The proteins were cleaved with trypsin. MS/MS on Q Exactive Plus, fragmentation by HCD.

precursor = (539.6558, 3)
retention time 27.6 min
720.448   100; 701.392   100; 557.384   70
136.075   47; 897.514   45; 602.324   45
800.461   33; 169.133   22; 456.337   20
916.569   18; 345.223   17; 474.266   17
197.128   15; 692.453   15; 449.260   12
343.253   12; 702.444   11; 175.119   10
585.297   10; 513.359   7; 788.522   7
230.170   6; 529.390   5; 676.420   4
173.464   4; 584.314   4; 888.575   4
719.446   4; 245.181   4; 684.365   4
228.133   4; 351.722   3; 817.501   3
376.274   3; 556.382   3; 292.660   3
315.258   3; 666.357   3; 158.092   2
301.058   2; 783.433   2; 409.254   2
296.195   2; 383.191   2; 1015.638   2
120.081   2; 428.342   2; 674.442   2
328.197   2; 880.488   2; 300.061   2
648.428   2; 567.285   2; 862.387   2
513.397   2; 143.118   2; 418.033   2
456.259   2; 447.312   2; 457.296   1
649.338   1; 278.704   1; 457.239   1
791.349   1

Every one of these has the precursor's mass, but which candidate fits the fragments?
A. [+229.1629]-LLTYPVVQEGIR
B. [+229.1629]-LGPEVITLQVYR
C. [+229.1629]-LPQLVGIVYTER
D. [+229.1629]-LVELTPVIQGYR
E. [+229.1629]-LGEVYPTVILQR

A, sequence [+229.1629]-LLTYPVVQEGIR. Count of matched b and y ions: 15 for A, 2 for B, 2 for C, 2 for D and 2 for E.

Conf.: very high, 99%
Interpreted peaks: Y immonium = 136.075, y1-NH3 = 158.092, PV-CO internal = 169.133, y1 = 175.119, PV internal = 197.128, VQ internal = 228.133, cleaved tag = 230.170, y5-H2O^2 = 292.660, PVV internal = 296.195, a1 = 315.258, y3-NH3 = 328.197, b1 = 343.253, y3 = 345.223, a2 = 428.342, y8^2 = 449.260, y4-H2O = 456.259, b2 = 456.337, y4-NH3 = 457.239, y4 = 474.266, a3 = 529.390, b3 = 557.384, y5-H2O = 584.314, y5-NH3 = 585.297, y5 = 602.324, y6-NH3 = 684.365, a4 = 692.453, y6 = 701.392, b4 = 720.448, y7-NH3 = 783.433, y7 = 800.461, b5 = 817.501, y8-NH3 = 880.488, a6 = 888.575, y8 = 897.514, b6 = 916.569, b7 = 1015.638